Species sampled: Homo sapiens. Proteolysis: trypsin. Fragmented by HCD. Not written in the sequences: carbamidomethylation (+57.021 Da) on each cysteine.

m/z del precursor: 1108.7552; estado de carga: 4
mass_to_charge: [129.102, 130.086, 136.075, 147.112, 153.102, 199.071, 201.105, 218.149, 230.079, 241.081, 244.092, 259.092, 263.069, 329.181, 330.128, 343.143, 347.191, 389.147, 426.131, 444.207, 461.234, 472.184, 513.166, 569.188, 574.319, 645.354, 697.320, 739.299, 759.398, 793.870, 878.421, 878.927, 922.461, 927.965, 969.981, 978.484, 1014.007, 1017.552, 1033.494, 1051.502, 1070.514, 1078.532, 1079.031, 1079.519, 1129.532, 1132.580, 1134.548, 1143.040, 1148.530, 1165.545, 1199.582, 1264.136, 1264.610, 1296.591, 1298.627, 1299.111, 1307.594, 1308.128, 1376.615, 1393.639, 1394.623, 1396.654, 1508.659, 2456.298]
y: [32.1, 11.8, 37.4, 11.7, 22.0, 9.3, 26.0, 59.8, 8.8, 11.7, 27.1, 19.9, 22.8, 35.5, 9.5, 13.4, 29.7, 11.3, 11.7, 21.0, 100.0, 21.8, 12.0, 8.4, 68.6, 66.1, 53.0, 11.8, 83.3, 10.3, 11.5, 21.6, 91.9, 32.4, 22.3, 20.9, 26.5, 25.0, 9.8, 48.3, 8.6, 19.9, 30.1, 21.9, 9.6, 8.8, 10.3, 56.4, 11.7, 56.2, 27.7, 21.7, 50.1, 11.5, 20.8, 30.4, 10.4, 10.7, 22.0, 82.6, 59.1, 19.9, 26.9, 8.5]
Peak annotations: [(147.112, "y1+"), (218.149, "y2+"), (347.191, "y3+"), (461.234, "y4+"), (574.319, "y5+"), (645.354, "y6+"), (759.398, "y7+"), (922.461, "y8+"), (1051.502, "y9+"), (1165.545, "y10+"), (1296.591, "y11+"), (1393.639, "y12+"), (697.320, "y12++"), (1508.659, "y13+"), (129.102, "b2++"), (1017.552, "b8+"), (1132.580, "b9+"), (878.421, "b15++"), (927.965, "b16++"), (978.484, "b17++"), (1014.007, "b18++"), (1078.532, "b19++"), (1143.040, "b20++"), (1199.582, "b21++"), (130.086, "y1-NH3+"), (329.181, "y3-H2O+"), (444.207, "y4-NH3+"), (1033.494, "y9-H2O+"), (1148.530, "y10-NH3+"), (1376.615, "y12-NH3+"), (969.981, "b17-NH3++"), (1134.548, "b20-NH3++"), (1298.627, "b23-H2O++"), (1299.111, "b23-NH3++"), (241.081, "int. EE-H2O"), (244.092, "int. NE"), (259.092, "int. EE"), (263.069, "int. M(ox)D"), (330.128, "int. AEE"), (343.143, "int. PMN"), (426.131, "int. YM(ox)D"), (472.184, "int. PMNE"), (513.166, "int. SYM(ox)D"), (136.075, "imm(Y)"), (878.927, "b15++ M+1"), (1079.031, "b19++ M+1")]
Peptide call: KKEFEELIDSNHDGIVTAEELESYM(ox)DPMNEYNALNEAK
P(correct): 99%
Mods: oxidation on M25
Monoisotopic mass: 4431.0046 Da
Explained intensity: 82%
Bonds covered: 23 of 37
Taxon: Homo sapiens
Residues whose order the peaks leave open: E3-I8, S10-I15, E22-M25